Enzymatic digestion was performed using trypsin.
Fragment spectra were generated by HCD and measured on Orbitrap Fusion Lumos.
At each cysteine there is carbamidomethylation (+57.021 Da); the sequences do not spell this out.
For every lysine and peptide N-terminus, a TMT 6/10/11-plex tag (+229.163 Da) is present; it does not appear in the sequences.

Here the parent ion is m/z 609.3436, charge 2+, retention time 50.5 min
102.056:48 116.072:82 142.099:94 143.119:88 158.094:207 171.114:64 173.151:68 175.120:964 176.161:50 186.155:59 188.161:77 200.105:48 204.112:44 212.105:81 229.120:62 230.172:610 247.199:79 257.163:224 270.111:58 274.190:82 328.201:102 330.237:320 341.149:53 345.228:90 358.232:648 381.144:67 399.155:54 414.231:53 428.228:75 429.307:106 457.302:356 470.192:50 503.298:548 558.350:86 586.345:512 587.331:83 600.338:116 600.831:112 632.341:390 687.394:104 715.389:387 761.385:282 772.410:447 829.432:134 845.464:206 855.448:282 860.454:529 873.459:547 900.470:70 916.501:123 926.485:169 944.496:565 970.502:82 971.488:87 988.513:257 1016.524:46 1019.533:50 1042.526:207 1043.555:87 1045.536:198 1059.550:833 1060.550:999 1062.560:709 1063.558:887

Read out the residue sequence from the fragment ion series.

With a charge of 2+, the precursor at m/z 609.3436 amounts to 1216.673 Da as a neutral molecule.

y series (read from the C-terminus; start 19.018, water plus a proton):
y1 175.120: +156.102 = R
y2 274.190: +99.070 = V
y3 345.228: +71.038 = A
y5 503.298: +158.070 = a mass that would fit A + S, or G + T
y6 632.341: +129.043 = E
y7 761.385: +129.044 = E
y8 860.454: +99.069 = V
End of the y ladder to MH+: 357.23 = Q with the terminal +229.16

In the b series, reading runs from the N-terminus and begins at a proton (1.007):
b1 358.232: +357.225 = Q with the terminal +229.16
b2 457.302: +99.070 = V
b3 586.345: +129.043 = E
b4 715.389: +129.044 = E
b5 772.410: +57.021 = G
b6 873.459: +101.049 = T
b7 944.496: +71.037 = A
Gap from the last b ion to MH+ - H2O: 255.17 = a mass that would fit R + V

Match: QVEEGTAVR, calculated mass 1216.661 Da.

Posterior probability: 0.99
Fragment annotation:
- 102.06: Imm-E
- 143.12: internal-AV-CO
- 158.09: y1-NH3+
- 171.11: internal-AV
- 175.12: y1+
- 229.12: internal-VE
- 230.17: cleaved tag
- 257.16: y2-NH3+
- 274.19: y2+
- 328.20: y3-NH3+
- 330.24: a1+
- 345.23: y3+
- 358.23: b1+
- 429.31: a2+
- 457.30: b2+
- 503.30: y5+
- 558.35: a3+
- 586.35: b3+
- 600.34: p-H2O++
- 600.83: p-NH3++
- 632.34: y6+
- 687.39: a4+
- 715.39: b4+
- 761.39: y7+
- 772.41: b5+
- 845.46: a6+
- 855.45: b6-H2O+
- 860.45: y8+
- 873.46: b6+
- 916.50: a7+
- 926.49: b7-H2O+
- 944.50: b7+